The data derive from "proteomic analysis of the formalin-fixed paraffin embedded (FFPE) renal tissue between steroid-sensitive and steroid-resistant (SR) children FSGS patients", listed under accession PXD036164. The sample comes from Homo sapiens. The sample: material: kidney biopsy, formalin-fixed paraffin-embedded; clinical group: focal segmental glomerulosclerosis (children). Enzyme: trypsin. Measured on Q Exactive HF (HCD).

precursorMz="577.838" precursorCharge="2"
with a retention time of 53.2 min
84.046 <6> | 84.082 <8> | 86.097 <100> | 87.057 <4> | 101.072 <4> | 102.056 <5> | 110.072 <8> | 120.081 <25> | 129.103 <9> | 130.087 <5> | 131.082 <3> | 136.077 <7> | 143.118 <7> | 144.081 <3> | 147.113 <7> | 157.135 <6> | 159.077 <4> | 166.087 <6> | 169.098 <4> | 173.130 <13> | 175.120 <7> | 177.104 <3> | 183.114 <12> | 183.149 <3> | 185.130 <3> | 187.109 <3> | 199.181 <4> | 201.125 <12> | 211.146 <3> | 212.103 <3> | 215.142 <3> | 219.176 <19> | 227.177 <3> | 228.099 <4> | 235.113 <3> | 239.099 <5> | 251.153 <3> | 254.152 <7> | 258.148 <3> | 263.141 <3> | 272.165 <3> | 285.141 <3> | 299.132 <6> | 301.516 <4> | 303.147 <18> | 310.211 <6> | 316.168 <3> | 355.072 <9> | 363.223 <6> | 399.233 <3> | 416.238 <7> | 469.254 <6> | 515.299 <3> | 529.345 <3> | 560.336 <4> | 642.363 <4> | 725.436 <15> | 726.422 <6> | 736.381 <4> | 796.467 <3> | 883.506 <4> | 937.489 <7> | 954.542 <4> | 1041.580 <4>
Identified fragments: 166.087 -> y(1) +F, 303.147 -> y(2) +H, 515.299 -> y(4) +VI, 725.436 -> y(6) +PL, 363.223 -> y(6)++, 796.467 -> y(7) +A, 883.506 -> y(8) +S, 954.542 -> y(9) +A, 1041.580 -> y(10) +S, 201.125 -> b(2) +LS, 272.165 -> b(3) +A, 183.114 -> b(2)-H2O, 254.152 -> b(3)-H2O, 173.130 -> a(2), 131.082 -> int(SA-CO), 159.077 -> int(SA), 169.098 -> int(AP), 183.149 -> int(PL-CO), 211.146 -> int(PL), 251.153 -> int(IH), 310.211 -> int(PLV), 86.097 -> imm(L/I), 110.072 -> imm(H), 120.081 -> imm(F)
Proposed sequence: LSASAPLVIHF, 99%
Calculated monoisotopic mass: 1153.6495 Da; Intensity explained: 57%; Backbone bonds with an ion: 8 of 10; Species: Homo sapiens; Neutral mass: 1153.661 Da; Termini: one end was not made by the enzyme